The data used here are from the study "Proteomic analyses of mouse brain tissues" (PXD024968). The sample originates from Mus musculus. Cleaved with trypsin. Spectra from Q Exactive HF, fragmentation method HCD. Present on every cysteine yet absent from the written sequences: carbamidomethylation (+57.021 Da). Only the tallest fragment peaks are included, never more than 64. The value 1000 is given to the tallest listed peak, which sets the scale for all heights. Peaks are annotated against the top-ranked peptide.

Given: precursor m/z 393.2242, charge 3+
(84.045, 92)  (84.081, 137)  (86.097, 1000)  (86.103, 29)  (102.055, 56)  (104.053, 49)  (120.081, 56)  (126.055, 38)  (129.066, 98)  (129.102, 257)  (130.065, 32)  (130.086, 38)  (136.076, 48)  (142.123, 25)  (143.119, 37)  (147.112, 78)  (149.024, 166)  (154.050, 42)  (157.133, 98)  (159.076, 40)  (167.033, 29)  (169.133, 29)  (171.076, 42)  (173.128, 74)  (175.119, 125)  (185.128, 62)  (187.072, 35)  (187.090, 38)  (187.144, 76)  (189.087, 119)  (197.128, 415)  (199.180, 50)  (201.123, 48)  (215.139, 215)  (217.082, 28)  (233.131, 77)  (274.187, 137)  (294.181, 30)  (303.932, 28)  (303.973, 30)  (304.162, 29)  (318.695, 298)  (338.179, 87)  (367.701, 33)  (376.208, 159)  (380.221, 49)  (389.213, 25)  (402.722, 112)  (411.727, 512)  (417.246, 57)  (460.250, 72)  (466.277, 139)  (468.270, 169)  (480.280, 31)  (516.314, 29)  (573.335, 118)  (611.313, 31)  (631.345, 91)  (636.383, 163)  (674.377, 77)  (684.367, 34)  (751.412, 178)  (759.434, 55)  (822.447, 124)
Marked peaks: y1+ +R 175.12; y2+ +Y 338.18; y3+ +K 466.28; y5+ +GL 636.38; y5++ 318.70; y6+ +D 751.41; y6++ 376.21; y7+ +A 822.45; y7++ 411.73; y8++ +I 468.27; y7-H2O++ 402.72; a1+ 102.06; a2+ 215.14; internal-IA-CO 157.13; internal-AD-CO 159.08; internal-IA 185.13; internal-AD 187.07; Imm-E-H2O 84.05; Imm-K-NH3 84.08; Imm-L/I 86.10; Imm-Y 136.08
Best candidate: EIIADGLKYR
P(correct): 0.99
Modified residues: none | Precursor error: +0.4 ppm | Intensity explained: 57% | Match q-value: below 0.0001 | From protein: Titin (Ttn, A2ASS6) | Measured neutral mass: 1176.651 Da